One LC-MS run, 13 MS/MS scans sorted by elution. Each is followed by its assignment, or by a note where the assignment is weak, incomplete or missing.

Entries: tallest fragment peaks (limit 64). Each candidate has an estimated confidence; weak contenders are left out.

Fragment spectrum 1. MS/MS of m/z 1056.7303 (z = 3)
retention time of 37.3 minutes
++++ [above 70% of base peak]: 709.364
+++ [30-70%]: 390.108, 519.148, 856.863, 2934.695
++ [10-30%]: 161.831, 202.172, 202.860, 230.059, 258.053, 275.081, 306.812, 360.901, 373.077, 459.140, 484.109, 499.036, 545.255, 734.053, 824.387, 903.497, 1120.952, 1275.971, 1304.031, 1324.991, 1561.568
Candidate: C(cam)NDEVDC(cam)DDESDEKDC(cam)EQVDYRQDK at M+2 (50%) / C(cam)NDEVDC(cam)DDESDEKDC(cam)EQ(deam)VDYRQDK at M+1 (5%)
Peak assignments for the first candidate: 709.364 (y5), 824.387 (y6), 275.081 (b2), 390.108 (b3), 519.148 (b4), 258.053 (b2-NH3), 373.077 (b3-NH3)

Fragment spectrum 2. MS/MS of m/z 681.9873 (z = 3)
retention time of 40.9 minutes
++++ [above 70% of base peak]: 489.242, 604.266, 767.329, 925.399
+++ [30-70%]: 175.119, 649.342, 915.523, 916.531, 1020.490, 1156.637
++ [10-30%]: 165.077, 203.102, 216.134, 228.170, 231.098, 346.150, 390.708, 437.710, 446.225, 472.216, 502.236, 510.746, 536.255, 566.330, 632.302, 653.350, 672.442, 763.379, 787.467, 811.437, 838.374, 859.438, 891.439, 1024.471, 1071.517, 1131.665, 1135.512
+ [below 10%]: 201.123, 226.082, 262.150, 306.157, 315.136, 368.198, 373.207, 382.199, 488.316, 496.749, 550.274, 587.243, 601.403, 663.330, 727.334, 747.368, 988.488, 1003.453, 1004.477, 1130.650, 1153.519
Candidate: VNNHALNQEVSAYN(deam)NAER (98%)
Calculated monoisotopic mass: 2042.9406 Da
Share of listed intensity explained: 56%
Backbone bonds with an ion: 11 of 17
Protein: Apolipoprotein B-100 isoform X1 (apobb.1, A0A1S3M8X5)
Taxon: Salmo salar
Peak assignments: 175.119 (y1), 489.242 (y4), 604.266 (y5), 767.329 (y6), 838.374 (y7), 925.399 (y8), 1024.471 (y9), 1153.519 (y10), 536.255 (b5), 649.342 (b6), 763.379 (b7), 382.199 (b7++), 891.439 (b8), 446.225 (b8++), 1020.490 (b9), 510.746 (b9++), 472.216 (y4-NH3), 587.243 (y5-NH3), 1135.512 (y10-H2O), 437.710 (b8-NH3++), 1003.453 (b9-NH3), 502.236 (b9-NH3++)

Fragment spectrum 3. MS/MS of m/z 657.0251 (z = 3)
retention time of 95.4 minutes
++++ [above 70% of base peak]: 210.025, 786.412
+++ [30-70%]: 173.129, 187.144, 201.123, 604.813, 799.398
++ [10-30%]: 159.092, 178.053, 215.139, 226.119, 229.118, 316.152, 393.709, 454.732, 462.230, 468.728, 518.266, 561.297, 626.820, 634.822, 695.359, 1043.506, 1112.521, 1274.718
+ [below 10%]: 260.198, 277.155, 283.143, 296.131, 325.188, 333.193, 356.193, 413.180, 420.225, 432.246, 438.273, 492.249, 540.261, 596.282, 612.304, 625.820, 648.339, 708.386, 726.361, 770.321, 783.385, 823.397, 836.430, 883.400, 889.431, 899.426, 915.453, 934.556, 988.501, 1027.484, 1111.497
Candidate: TLLGALNLQQEPQVATDR at M+2 (90%)
Calculated monoisotopic mass: 1966.0484 Da
Share of listed intensity explained: 27%
Backbone bonds with an ion: 6 of 17
Protein: Dorsalin-1 (LOC106568506, A0A1S3LUZ4)
Taxon: Salmo salar
Peak assignments: 462.230 (y4), 561.297 (y5), 786.412 (y7), 393.709 (y7++), 915.453 (y8), 1043.506 (y9), 215.139 (b2), 438.273 (b5-H2O), 187.144 (a2), 325.188 (internal-PQV), 356.193 (internal-NLQ)

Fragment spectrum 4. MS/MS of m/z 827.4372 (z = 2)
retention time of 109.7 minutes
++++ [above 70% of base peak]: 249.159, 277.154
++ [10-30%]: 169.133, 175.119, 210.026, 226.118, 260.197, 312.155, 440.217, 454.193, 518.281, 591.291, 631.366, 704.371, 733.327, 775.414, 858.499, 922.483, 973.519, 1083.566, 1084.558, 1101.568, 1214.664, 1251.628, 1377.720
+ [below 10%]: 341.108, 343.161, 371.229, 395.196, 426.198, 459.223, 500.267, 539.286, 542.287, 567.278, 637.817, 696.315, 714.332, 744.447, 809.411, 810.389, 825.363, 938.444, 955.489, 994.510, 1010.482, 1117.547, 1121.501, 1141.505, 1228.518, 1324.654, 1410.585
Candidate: YLYLQN(deam)NLIEEIK (90%) / YLYLQNN(deam)LIEEIK (10%)
Calculated monoisotopic mass: 1652.8661 Da
Share of listed intensity explained: 60%
Backbone bonds with an ion: 9 of 12
Peak assignments for the first candidate: 260.197 (y2), 518.281 (y4), 631.366 (y5), 744.447 (y6), 858.499 (y7), 973.519 (y8), 1101.568 (y9), 1214.664 (y10), 1377.720 (y11), 277.154 (b2), 440.217 (b3), 371.229 (y3-H2O), 500.267 (y4-H2O), 1083.566 (y9-H2O), 1084.558 (y9-NH3), 542.287 (y9-H2O++), 249.159 (a2), 343.161 (internal-N(deam)NL)

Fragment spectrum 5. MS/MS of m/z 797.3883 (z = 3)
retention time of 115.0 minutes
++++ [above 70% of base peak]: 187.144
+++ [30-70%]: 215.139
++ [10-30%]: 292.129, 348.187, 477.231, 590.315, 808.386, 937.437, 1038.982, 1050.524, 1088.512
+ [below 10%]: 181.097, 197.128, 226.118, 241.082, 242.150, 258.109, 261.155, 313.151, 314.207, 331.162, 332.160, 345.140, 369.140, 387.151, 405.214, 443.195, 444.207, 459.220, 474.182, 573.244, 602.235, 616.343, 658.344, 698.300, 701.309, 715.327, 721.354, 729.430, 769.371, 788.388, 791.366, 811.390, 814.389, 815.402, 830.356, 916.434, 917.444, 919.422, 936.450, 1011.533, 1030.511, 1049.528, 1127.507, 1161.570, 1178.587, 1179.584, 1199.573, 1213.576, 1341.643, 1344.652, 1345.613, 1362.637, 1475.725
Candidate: TIVSQEEQIYQLQSMLESNK and a sodium ion in place of a proton (+21.982 Da), position not fixed by the fragments (90%)
Protein: Fibrinogen gamma chain (fgg, A0A1S3RF10)
Taxon: Salmo salar
Peak assignments: 261.155 (y2), 348.187 (y3), 477.231 (y4), 590.315 (y5), 721.354 (y6), 808.386 (y7), 936.450 (y8), 1049.528 (y9), 1038.982 (y17++), 1088.512 (y18++), 215.139 (b2), 314.207 (b3), 658.344 (b6), 937.437 (b8), 1050.524 (b9), 1213.576 (b10), 1341.643 (b11), 331.162 (y3-NH3), 459.220 (y4-H2O), 197.128 (b2-H2O), 791.366 (b7-H2O), 919.422 (b8-H2O), 187.144 (a2), 242.150 (internal-QI), 258.109 (internal-QE), 292.129 (internal-YQ), 345.140 (internal-SQE), 405.214 (internal-QIY), 444.207 (internal-VSQE)

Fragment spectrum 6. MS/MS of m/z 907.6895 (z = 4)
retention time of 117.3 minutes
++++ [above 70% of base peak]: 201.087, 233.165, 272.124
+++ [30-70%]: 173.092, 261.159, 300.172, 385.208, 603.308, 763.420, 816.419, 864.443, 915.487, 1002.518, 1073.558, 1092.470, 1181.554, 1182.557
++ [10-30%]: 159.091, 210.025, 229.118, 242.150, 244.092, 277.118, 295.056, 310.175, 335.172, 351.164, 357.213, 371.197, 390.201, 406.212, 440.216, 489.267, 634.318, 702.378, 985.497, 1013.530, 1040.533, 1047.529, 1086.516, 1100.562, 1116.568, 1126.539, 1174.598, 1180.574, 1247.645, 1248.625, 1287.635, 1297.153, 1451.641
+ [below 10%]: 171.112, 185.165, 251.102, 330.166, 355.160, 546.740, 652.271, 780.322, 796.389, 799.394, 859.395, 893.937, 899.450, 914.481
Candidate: AEAIVSESTSYTHDITIDLQDYTASVNVNNDLK at M+1 (85%)
Calculated monoisotopic mass: 3625.7271 Da
Share of listed intensity explained: 37%
Backbone bonds with an ion: 11 of 32
Protein: Apolipoprotein B-100 isoform X1 (apobb.1, A0A1S3M8X5)
Taxon: Salmo salar
Peak assignments: 489.267 (y4), 603.308 (y5), 702.378 (y6), 816.419 (y7), 915.487 (y8), 1002.518 (y9), 1073.558 (y10), 1174.598 (y11), 201.087 (b2), 272.124 (b3), 385.208 (b4), 357.213 (y3-H2O), 799.394 (y7-NH3), 985.497 (y9-NH3), 173.092 (a2), 330.166 (internal-DIT)

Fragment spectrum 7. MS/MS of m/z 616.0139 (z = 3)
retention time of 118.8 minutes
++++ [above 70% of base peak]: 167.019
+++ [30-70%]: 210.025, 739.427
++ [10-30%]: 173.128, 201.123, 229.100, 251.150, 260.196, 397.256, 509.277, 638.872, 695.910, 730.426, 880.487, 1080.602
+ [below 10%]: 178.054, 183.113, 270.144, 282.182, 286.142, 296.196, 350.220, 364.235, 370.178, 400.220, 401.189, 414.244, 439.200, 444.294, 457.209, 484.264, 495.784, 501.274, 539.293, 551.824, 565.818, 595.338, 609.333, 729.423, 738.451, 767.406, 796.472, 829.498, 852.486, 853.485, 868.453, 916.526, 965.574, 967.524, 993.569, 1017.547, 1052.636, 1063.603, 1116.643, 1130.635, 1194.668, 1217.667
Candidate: C(pyrocam)ILSIGRPLDEVIHLK (70%)
Peak assignments: 260.196 (y2), 397.256 (y3), 738.451 (y6), 853.485 (y7), 1063.603 (y9), 638.872 (y11++), 370.178 (b3), 457.209 (b4), 880.487 (b8), 993.569 (b9), 730.426 (y13-NH3++), 439.200 (b4-H2O), 229.100 (a2), 350.220 (internal-VIH), 364.235 (internal-IHL), 414.244 (internal-SIGR)

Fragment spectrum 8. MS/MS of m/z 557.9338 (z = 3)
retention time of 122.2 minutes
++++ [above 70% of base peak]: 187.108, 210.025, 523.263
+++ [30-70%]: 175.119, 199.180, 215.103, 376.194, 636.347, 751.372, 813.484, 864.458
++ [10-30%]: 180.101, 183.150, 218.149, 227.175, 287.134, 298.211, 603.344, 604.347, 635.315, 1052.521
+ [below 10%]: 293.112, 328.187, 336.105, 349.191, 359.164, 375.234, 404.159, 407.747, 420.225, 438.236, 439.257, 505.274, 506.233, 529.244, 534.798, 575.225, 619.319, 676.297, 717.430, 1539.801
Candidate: DVLSGM(ox)GMLDIFSNR at M+1 (99%)
Calculated monoisotopic mass: 1669.7804 Da
Share of listed intensity explained: 54%
Backbone bonds with an ion: 10 of 14
Protein: Thyroxine-binding globulin (LOC106580072, A0A1S3NL72)
Taxon: Salmo salar
Peak assignments: 175.119 (y1), 376.194 (y3), 523.263 (y4), 636.347 (y5), 751.372 (y6), 864.458 (y7), 1052.521 (y9), 215.103 (b2), 328.187 (b3), 676.297 (b7), 359.164 (y3-NH3), 506.233 (y4-NH3), 619.319 (y5-NH3), 187.108 (a2), 336.105 (internal-M(ox)GM)

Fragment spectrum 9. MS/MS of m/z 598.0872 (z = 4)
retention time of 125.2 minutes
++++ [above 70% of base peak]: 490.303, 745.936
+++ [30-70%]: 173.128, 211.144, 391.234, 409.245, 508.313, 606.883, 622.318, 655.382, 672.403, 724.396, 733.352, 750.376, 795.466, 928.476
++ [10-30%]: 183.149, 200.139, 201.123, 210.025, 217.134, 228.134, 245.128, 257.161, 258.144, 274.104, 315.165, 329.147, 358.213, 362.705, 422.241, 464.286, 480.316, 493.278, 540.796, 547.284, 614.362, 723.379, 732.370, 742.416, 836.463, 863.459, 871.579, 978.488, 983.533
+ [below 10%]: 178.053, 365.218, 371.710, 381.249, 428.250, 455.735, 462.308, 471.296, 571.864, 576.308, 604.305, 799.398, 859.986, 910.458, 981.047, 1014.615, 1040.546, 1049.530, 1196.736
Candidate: SINLNQEVFMANRPFLLLIR at M+1 (99%)
Calculated monoisotopic mass: 2387.3148 Da
Share of listed intensity explained: 32%
Backbone bonds with an ion: 10 of 19
Protein: Antithrombin-III (LOC106613587, A0A1S3T4H3)
Taxon: Salmo salar
Peak assignments: 871.579 (y7), 381.249 (y9+++), 606.883 (y10++), 672.403 (y11++), 745.936 (y12++), 795.466 (y13++), 859.986 (y14++), 981.047 (y16++), 201.123 (b2), 315.165 (b3), 428.250 (b4), 799.398 (b7), 750.376 (b13-H2O++), 173.128 (a2), 358.213 (internal-PFL), 471.296 (internal-PFLL)

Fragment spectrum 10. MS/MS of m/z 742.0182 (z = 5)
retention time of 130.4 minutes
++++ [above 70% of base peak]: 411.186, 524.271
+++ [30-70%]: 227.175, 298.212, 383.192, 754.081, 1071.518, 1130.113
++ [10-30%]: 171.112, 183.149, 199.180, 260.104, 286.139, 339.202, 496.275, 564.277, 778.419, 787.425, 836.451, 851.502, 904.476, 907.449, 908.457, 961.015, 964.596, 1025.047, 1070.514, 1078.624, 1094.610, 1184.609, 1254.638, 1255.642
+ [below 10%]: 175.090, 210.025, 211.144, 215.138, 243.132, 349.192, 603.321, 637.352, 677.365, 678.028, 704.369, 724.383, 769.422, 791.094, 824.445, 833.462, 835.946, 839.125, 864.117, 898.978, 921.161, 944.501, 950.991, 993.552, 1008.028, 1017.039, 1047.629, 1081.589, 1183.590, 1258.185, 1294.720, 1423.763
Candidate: IGDPIKINLNLGPTPIQIHDLTYMFLSRGQLVK at M+1 (90%)
Calculated monoisotopic mass: 3704.0488 Da
Share of listed intensity explained: 27%
Backbone bonds with an ion: 14 of 32
Peak assignments: 1047.629 (y9), 835.946 (y14++), 904.476 (y15++), 603.321 (y15+++), 961.015 (y16++), 1025.047 (y17++), 1081.589 (y18++), 1130.113 (y19++), 787.425 (y20+++), 171.112 (b2), 286.139 (b3), 383.192 (b4), 496.275 (b5), 851.502 (b8), 1078.624 (b10), 769.422 (y13-H2O++), 339.202 (internal-PIQ), 704.369 (internal-PIQIHD), 836.451 (y14++ isotope)

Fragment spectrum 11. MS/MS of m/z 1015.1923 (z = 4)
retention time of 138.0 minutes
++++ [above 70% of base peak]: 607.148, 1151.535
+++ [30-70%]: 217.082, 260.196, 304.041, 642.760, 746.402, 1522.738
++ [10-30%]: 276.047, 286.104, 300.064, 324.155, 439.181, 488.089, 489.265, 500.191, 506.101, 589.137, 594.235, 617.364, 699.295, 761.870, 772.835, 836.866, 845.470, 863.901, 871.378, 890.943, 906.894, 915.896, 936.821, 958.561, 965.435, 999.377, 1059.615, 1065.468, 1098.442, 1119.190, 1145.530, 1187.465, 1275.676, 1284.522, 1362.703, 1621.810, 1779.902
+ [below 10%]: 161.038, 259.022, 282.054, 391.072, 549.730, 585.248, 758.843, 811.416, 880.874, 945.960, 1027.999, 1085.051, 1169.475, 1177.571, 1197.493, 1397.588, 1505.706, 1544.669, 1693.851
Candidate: unknown

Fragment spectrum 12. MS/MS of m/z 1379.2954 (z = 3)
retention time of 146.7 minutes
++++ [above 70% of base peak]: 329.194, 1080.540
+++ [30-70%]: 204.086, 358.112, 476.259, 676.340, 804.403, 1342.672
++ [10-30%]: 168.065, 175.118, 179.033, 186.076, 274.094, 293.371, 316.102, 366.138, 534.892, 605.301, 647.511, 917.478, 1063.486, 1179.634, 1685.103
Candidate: YQALM(ox)DVNILEGPDFFDEDYTGNQYVYLQAEFPGR at M+2 (50%) / YQALM(ox)DVN(deam)ILEGPDFFDEDYTGNQYVYLQAEFPGR at M+1 (15%) / YQALM(ox)DVNILEGPDFFDEDYTGN(deam)QYVYLQAEFPGR at M+1 (15%)
Peak assignments for the first candidate: 175.118 (y1), 329.194 (y3), 605.301 (y5), 676.340 (y6), 804.403 (y7), 917.478 (y8), 1080.540 (y9), 1179.634 (y10), 1342.672 (y11), 476.259 (b4)

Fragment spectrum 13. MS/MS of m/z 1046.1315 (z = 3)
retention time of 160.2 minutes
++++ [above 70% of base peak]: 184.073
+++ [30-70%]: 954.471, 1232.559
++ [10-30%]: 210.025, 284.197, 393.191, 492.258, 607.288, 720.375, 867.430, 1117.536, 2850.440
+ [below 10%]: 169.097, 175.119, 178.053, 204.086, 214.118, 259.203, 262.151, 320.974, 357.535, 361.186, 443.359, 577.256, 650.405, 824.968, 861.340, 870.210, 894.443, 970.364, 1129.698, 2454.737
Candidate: DAMGGNM(ox)SLFC(cam)LGFGNDVDYSFLDVMSR at M+2 (40%) / DAM(ox)GGNMSLFC(cam)LGFGNDVDYSFLDVMSR at M+2 (40%)
Peak assignments for the first candidate: 175.119 (y1), 262.151 (y2), 393.191 (y3), 492.258 (y4), 607.288 (y5), 720.375 (y6), 867.430 (y7), 954.471 (y8), 1117.536 (y9), 1232.559 (y10)

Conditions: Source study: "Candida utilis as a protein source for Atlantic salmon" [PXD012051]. The sample was obtained from Salmo salar. Sample conditions: material: blood plasma. The proteins were cleaved with trypsin. Tandem mass spectra were obtained on Q Exactive.